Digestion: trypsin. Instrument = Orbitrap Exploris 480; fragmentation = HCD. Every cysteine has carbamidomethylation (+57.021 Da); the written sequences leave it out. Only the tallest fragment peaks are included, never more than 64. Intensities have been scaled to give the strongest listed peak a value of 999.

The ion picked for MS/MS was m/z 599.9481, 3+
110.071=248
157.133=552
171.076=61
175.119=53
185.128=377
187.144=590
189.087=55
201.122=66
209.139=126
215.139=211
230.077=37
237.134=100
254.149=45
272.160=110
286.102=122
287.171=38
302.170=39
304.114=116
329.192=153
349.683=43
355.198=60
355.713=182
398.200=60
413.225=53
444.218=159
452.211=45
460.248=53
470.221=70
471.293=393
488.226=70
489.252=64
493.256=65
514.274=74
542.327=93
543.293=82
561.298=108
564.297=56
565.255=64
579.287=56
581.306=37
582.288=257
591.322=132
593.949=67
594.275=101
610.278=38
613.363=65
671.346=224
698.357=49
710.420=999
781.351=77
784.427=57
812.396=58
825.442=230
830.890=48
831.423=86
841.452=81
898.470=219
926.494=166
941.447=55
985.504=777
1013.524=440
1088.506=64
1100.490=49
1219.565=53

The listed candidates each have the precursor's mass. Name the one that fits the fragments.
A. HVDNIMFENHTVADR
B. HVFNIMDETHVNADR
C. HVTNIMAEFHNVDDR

HVDNIMFENHTVADR (A). Number of matched b and y ions: 15 for A, 6 for B and 4 for C.

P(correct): 0.99
What each peak is:
immonium H: 110.071
y1: 175.119
a2: 209.139
b2: 237.134
y6²⁺: 349.683
y4: 460.248
y5-H2O: 543.293
y5: 561.298
b5: 579.287
precursor-H2O³⁺: 593.949
precursor-NH3³⁺: 594.275
y10²⁺: 610.278
y6: 698.357
y13²⁺: 781.351
y7: 812.396
y14²⁺: 830.890
y8: 941.447
y9: 1088.506
b9: 1100.490
y10: 1219.565
Looks chimeric with: ALSTDPAAPNLK, charge 2, m/z 599.33; its peaks: b2 185.128, b3 272.160, y4 471.293, y5 542.327, y6 613.363, y7 710.420, y8 825.442, y9 926.494, y10 1013.524